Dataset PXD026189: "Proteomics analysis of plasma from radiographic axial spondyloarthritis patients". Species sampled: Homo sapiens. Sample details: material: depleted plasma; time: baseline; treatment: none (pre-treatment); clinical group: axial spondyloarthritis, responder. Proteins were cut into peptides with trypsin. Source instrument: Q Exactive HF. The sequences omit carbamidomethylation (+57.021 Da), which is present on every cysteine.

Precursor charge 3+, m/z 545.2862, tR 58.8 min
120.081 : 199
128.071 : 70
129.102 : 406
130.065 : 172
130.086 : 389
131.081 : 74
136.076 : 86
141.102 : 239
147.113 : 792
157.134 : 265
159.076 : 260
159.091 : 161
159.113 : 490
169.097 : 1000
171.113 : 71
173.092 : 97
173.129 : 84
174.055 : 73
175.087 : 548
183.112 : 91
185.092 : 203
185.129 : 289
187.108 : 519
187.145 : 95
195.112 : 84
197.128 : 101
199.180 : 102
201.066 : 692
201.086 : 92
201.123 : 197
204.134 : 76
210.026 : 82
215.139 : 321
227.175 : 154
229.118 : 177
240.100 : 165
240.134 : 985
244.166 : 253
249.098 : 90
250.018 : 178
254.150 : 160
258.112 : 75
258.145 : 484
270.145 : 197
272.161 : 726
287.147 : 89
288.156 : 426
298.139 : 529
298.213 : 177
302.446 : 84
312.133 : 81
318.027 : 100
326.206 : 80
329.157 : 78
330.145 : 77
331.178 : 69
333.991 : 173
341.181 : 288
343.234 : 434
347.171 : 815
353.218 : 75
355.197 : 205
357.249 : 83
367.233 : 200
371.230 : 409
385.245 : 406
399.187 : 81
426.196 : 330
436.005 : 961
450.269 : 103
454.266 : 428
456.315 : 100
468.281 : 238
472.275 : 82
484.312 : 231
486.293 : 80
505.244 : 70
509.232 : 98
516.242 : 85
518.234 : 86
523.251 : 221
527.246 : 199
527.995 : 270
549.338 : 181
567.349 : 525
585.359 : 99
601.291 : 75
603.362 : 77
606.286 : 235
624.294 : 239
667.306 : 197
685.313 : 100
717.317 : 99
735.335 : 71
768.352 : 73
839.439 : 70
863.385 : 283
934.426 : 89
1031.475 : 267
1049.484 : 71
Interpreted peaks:
* 147.113 = y1
* 523.251 = y4
* 624.294 = y5
* 1049.484 = y9
* 187.108 = b2
* 258.145 = b3
* 371.230 = b4
* 484.312 = b5
* 585.359 = b6
* 129.102 = y1-18
* 130.086 = y1-17
* 347.171 = y2-18
* 505.244 = y4-18
* 606.286 = y5-18
* 735.335 = y6-17
* 863.385 = y7-18
* 934.426 = y8-18
* 1031.475 = y9-18
* 516.242 = y9-18^2
* 169.097 = b2-18
* 240.134 = b3-18
* 353.218 = b4-18
* 567.349 = b6-18
* 159.113 = a2
* 343.234 = a4
* 456.315 = a5
* 254.150 = internal SAL-18
* 270.145 = internal TPA
* 272.161 = internal SAL
* 298.139 = internal PAE
* 298.213 = internal ALL
* 385.245 = internal SALL
* 399.187 = internal TPAE
* 426.196 = internal PAEQ
* 527.246 = internal PAEQT
* 159.091 = imm(W)
Proposed sequence: VSALLTPAEQTGTW(diox)K - 0.90
Theoretical neutral mass: 1632.8359 Da; Cleavages seen: 8 of 14; Stretches of unproven order: V1-S2, P7-Q10, G12-W14